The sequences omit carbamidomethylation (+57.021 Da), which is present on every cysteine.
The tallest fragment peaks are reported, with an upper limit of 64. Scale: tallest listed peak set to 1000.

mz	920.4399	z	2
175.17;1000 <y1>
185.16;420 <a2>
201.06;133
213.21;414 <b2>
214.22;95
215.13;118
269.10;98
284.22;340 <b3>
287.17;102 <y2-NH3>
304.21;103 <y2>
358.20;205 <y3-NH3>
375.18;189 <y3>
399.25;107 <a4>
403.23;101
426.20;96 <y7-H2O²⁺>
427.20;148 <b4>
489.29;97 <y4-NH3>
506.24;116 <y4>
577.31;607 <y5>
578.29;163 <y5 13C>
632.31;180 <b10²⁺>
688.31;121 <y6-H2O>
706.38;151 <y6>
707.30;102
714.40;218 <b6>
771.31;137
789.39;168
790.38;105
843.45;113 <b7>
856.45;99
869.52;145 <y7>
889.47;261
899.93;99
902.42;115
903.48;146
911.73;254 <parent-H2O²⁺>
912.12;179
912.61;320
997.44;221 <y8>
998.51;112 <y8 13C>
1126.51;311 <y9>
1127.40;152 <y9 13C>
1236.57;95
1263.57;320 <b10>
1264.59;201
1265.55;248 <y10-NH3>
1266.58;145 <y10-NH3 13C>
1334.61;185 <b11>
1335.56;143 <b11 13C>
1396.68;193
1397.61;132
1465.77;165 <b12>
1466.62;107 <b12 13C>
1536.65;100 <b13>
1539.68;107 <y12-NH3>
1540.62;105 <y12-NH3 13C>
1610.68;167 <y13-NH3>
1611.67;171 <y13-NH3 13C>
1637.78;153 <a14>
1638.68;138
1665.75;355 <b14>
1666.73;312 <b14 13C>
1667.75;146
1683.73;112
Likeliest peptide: VLAE[Methyl]MREQYEAMAER (90%)
Mass error: -0.1 ppm | Matched intensity: 73% | Bonds covered: 12 of 14 | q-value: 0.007 | Taxon: Homo sapiens | Neutral mass: 1838.865 Da

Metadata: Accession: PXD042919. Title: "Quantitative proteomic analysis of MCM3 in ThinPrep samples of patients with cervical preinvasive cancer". Derived from Homo sapiens. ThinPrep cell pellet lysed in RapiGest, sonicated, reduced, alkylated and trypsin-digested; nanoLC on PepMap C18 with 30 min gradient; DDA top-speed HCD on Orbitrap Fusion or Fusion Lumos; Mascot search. Sample conditions: material: cervical cytology cells (ThinPrep liquid-based sample); method: Orbitrap Fusion Lumos, DDA. For digestion, trypsin was used. Expect fragment mass errors of up to 0.5 m/z.